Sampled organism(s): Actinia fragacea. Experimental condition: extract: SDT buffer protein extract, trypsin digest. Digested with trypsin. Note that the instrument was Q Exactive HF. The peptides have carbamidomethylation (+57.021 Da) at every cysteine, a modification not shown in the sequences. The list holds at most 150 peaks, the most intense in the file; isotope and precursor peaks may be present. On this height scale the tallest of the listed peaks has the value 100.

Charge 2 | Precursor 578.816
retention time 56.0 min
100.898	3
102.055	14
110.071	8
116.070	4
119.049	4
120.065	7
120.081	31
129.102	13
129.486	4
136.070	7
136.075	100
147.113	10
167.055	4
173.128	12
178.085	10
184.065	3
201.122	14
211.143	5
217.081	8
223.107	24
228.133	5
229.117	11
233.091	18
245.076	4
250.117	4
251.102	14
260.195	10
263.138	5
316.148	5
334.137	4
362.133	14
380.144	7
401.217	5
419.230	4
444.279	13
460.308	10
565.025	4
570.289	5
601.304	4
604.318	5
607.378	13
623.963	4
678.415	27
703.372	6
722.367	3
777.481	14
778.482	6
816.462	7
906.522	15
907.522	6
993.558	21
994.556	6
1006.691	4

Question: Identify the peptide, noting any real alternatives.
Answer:
1. YSEVAFSLLK (0.99)

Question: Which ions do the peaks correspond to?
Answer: 102.055 Imm-E | 120.081 Imm-F | 129.102 y_1-H2O | 136.075 Imm-Y | 147.113 y_1 | 173.128 int SL-CO | 201.122 int SL | 217.081 int SE | 223.107 a_2 | 229.117 int EV | 233.091 b_2-H2O | 251.102 b_2 | 260.195 y_2 | 316.148 int SEV | 362.133 b_3-H2O | 380.144 b_3 | 419.230 int AFSL | 460.308 y_4 | 607.378 y_5 | 678.415 y_6 | 777.481 y_7 | 778.482 y_7 M+1 | 906.522 y_8 | 907.522 y_8 M+1 | 993.558 y_9 | 994.556 y_9 M+1

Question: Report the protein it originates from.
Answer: chitinase (LOC116307000, A0A6P8J0J2, Actinia tenebrosa), residues 332 to 341.

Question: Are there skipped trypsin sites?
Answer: No site was missed.

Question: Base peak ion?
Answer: Assignment for m/z 136.075: Imm-Y, i.e. the immonium ion of tyrosine.

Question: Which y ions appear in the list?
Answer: y1, y2, y4, y5, y6, y7, y8 and y9.